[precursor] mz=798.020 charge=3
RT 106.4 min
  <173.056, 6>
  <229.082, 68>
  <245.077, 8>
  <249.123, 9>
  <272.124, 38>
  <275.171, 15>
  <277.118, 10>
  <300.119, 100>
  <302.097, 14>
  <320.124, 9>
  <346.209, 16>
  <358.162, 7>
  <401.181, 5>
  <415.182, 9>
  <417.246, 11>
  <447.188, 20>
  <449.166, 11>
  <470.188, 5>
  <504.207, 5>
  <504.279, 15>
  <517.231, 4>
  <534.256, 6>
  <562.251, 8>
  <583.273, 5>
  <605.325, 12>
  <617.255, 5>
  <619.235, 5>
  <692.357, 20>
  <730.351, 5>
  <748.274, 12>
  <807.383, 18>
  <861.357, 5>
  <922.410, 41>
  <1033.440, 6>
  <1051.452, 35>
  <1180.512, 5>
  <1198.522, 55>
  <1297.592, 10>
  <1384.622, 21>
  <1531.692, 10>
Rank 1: (ac)-ADAFGDELFSVFEDDSTSAAGAK
Assignment confidence: high, 99%
Modified residues: acetylation on the N-terminus
Chemical formula: C104H150N24O41
Calculated monoisotopic mass: 2391.0390 Da
Bond coverage: 19 of 22
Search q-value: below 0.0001
Observed mass: 2391.038 Da
Order not shown by the fragments: A1-D2, G21-K23
Fragment assignments: 300.119 b(3); 229.082 b(2); 1198.522 y(12); 922.410 y(10); 272.124 a(3); 1051.452 y(11); 1384.622 y(14); 447.188 b(4); 692.357 y(8); 807.383 y(9); 346.209 y(4); 504.279 y(6); 275.171 y(3); 302.097 int GDE; 748.274 b(7); 605.325 y(7); 449.166 int FGDE; 417.246 y(5); 1531.692 y(15); 277.118 int FE; 1297.592 y(13); 249.123 int FE-CO; 415.182 int GDEL; 320.124 int FGD; 245.077 int DE; 358.162 int DEL; 1033.440 y(11)-H2O; 173.056 int GD; 504.207 b(5); 619.235 b(6); 861.357 b(8); 1180.512 y(12)-H2O

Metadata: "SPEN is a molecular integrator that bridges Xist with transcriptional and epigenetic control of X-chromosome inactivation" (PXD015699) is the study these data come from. Organism: Mus musculus. Conditions of this sample: material: nuclear extract; extract: GFP-trap immunoprecipitate. Proteolytic enzyme: trypsin. Acquired on Q Exactive HF-X with HCD.